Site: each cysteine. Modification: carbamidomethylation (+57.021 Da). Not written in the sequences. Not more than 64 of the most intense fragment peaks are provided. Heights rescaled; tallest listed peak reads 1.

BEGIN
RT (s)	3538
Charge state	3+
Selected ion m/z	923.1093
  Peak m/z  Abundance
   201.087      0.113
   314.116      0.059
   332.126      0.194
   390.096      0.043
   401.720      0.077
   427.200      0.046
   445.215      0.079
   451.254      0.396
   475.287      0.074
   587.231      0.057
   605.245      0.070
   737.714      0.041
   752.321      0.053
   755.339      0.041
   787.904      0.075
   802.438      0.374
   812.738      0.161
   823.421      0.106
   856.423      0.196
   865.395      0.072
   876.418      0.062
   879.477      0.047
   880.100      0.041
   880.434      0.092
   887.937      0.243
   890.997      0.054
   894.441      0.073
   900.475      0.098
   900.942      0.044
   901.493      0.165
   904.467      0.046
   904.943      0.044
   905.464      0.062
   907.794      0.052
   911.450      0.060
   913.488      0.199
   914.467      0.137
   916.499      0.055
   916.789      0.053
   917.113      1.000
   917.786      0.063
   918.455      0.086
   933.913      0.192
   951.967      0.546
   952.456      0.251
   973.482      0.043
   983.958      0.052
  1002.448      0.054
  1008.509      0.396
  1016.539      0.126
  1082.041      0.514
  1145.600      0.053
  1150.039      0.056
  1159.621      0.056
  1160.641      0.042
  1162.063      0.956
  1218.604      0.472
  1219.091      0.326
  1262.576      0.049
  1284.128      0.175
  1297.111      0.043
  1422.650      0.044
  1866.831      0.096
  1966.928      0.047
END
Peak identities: y6 = 802.438, y6(2+) = 401.720, y7 = 901.493, y7(2+) = 451.254, y8 = 1016.539, y12(2+) = 787.904, y13(2+) = 823.421, y14(2+) = 887.937, y15(2+) = 951.967, y16(2+) = 1008.509, y17(2+) = 1082.041, y18(2+) = 1162.063, y19(2+) = 1218.604, y19(3+) = 812.738, y20(2+) = 1284.128, y20(3+) = 856.423, y21(3+) = 880.100, b2 = 201.087, b3 = 332.126, b4 = 445.215, b5 = 605.245, b6 = 752.321, b7 = 865.395, b12(2+) = 755.339, b15 = 1866.831, b15(2+) = 933.913, b19(2+) = 1150.039, b21(2+) = 1297.111, b3-H2O = 314.116, b4-H2O = 427.200, b5-H2O = 587.231, precursor-H2O(3+) = 917.113, y21(3+) M+1 = 880.434
Possible peptides: {"EAMLCFIQEACRLEDVPVHFFR": 0.99}
Modified residues: only the fixed ones; Precursor error: -0.7 ppm; Intensity explained: 75%

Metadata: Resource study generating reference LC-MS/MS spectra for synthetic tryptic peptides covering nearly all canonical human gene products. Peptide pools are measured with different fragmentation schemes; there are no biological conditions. Fragmented using HCD. The peptides are synthetic standards.